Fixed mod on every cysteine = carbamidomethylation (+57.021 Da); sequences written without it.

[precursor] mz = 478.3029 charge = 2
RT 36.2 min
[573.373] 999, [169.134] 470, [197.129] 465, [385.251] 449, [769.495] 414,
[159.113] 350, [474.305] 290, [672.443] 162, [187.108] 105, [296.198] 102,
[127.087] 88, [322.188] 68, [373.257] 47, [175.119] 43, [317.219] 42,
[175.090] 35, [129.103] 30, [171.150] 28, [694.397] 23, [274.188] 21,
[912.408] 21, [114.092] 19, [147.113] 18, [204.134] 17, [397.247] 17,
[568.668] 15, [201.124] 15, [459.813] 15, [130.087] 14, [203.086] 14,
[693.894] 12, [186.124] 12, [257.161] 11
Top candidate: SVPVVTVVR - 99%
Molecular formula: C43H78N12O12 | Calculated monoisotopic mass: 954.5862 Da | Precursor mass error: +5.3 ppm | Matched intensity: 89% | Bonds covered: 7 of 8 | Protein: Protein HTATIP2 (HTATIP2, Q9BUP3) | Species: Homo sapiens | Neutral mass: 954.591 Da | Residues the ladder does not order: S1-V2
Peaks accounted for:
159.11 → a2
169.13 → int(VP-CO)
175.12 → y1
187.11 → b2
197.13 → int(VP)
201.12 → int(VT)
257.16 → y2-NH3
274.19 → y2
296.20 → int(VPV)
373.26 → y3
385.25 → y7++
397.25 → int(PVVT)
474.31 → y4
573.37 → y5
672.44 → y6
769.50 → y7

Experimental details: The biological material was derived from Homo sapiens. The technique used to fragment the peptides was HCD.